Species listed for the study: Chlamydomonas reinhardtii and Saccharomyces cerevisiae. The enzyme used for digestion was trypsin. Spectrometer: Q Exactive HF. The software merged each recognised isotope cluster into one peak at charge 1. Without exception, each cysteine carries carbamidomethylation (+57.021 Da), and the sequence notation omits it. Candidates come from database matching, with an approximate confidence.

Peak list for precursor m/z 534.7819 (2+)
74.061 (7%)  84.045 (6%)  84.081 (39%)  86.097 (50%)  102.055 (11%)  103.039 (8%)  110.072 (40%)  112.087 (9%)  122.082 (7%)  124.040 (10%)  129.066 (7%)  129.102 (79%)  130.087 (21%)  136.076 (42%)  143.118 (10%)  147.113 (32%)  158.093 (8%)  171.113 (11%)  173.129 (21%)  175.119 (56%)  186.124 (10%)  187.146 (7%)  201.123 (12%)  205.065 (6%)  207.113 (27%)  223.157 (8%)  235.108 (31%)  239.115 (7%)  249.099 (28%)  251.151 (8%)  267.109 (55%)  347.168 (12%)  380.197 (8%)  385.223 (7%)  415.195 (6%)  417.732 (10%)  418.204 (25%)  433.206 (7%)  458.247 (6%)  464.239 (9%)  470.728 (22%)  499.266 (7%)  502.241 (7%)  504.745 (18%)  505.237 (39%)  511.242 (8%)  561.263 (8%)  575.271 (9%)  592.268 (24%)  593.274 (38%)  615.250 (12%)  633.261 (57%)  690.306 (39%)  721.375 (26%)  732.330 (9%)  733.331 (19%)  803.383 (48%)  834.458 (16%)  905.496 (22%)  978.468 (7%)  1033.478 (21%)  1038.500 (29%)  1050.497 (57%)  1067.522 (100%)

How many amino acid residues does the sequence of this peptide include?
9 residues long.

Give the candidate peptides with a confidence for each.
1. YAIKESTEK [0.99]

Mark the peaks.
m/z 74.061: T immonium
m/z 84.045: E-H2O immonium
m/z 84.081: K-NH3 immonium
m/z 86.097: L/I immonium
m/z 102.055: E immonium
m/z 129.102: y1-H2O
m/z 130.087: y1-NH3
m/z 136.076: Y immonium
m/z 147.113: y1
m/z 207.113: a2
m/z 235.108: b2
m/z 417.732: y7++
m/z 464.239: y4
m/z 575.271: y5-H2O
m/z 593.274: y5
m/z 721.375: y6
m/z 834.458: y7
m/z 905.496: y8

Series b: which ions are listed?
b2.